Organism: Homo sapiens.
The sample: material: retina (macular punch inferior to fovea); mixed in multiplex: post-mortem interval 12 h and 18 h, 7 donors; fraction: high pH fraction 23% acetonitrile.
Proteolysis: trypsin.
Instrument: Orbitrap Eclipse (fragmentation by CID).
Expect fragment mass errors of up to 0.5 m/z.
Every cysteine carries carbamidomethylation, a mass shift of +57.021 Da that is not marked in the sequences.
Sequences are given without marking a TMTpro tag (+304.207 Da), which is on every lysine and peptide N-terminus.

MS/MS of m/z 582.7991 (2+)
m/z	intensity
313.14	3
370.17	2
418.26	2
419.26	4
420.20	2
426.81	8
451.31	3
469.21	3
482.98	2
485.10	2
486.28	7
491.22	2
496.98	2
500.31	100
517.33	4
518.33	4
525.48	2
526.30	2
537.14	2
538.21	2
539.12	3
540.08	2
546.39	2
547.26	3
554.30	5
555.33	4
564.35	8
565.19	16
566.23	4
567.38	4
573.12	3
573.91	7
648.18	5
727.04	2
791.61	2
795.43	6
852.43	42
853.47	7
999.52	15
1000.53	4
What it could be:
1. VDEFGFF | probable, 95%
Modified residues: only the fixed ones; Elemental formula: C51[13C]7H78N8[15N]2O15; Calculated monoisotopic mass: 1163.5824 Da; Matched intensity: 30%; Backbone bonds with an ion: 4 of 6; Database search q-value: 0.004; Protein: 1-phosphatidylinositol 4,5-bisphosphate phosphodiesterase beta-4 (PLCB4, Q15147); Residues: 41-47; Taxon: Homo sapiens; Termini: one end was not made by the enzyme
Identified fragments: 313.14 -> y2 | 370.17 -> y3 | 517.33 -> y4 | 573.91 -> precursor-H2O++ | 795.43 -> b4 | 852.43 -> b5 | 853.47 -> b5 isotope | 999.52 -> b6 | 1000.53 -> b6 isotope